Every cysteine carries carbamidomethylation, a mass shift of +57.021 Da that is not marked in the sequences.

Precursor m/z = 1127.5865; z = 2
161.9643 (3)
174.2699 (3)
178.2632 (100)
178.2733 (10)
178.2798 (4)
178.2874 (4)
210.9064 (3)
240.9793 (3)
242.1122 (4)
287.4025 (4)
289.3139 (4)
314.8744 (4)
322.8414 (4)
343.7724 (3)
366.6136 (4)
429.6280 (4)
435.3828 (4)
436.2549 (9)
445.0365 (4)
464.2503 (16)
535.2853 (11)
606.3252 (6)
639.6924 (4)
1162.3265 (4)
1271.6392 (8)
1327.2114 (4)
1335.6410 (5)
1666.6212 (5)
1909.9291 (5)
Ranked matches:
* [Gln->pyro-Glu]-QPVGVAAVITPWNFPSAM[Oxidation]ITR: 60%
Neutral mass: 2253.158 Da
Explained peaks:
  436.25 a5
  464.25 b5
  535.29 b6
  606.33 b7
  1335.64 y11

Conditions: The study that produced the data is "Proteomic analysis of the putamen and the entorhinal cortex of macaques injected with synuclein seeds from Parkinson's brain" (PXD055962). The sample: organism: Papio (baboon). The proteins underwent trypsin digestion. MS instrument: Orbitrap Fusion Lumos | fragmentation: HCD.